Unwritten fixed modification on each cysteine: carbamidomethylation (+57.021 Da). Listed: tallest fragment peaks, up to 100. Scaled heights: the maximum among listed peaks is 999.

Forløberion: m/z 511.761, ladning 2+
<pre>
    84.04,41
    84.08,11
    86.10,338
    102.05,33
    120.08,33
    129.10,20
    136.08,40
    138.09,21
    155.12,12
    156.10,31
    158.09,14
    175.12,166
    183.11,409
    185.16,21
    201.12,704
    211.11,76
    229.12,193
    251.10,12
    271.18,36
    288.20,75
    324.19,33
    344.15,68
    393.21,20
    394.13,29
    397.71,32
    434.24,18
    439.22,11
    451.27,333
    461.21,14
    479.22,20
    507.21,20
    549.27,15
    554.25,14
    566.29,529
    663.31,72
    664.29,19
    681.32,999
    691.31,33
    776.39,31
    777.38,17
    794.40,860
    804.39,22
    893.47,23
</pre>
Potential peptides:
1. EVLDDYLR [firm]
Elemental formula: C45H71N11O16 | Calculated monoisotopic mass: 1021.5080 Da | Share of listed intensity explained: 88% | Bond coverage: 7 of 7 | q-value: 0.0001 | Protein: Geranylgeranyl diphosphate reductase, chloroplastic (KIW84_041657, A0A9D4XD85) | Location: 143-150 | Species: Pisum sativum | Measured neutral mass: 1021.507 Da | Residues whose order the peaks leave open: none
Peak annotations: 175.12 = y1, 288.20 = y2, 451.27 = y3, 566.29 = y4, 681.32 = y5, 794.40 = y6, 397.71 = y6++, 893.47 = y7, 229.12 = b2, 158.09 = y1-NH3, 271.18 = y2-NH3, 434.24 = y3-NH3, 549.27 = y4-NH3, 663.31 = y5-H2O, 664.29 = y5-NH3, 776.39 = y6-H2O, 777.38 = y6-NH3, 211.11 = b2-H2O, 324.19 = b3-H2O, 439.22 = b4-H2O, 554.25 = b5-H2O, 102.05 = a1, 201.12 = a2, 344.15 = int. LDD, 394.13 = int. DDY, 507.21 = int. LDDY, 84.04 = immonium E-H2O, 86.10 = immonium L/I, 136.08 = immonium Y

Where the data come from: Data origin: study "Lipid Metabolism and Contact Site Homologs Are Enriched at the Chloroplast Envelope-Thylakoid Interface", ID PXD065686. Species: Lathyrus oleraceus. Experimental condition: material: chloroplast membrane fraction; extract: sucrose gradient membrane fraction, in-gel tryptic digest. Enzyme used for proteolysis: trypsin. Instrument of acquisition: Orbitrap Eclipse.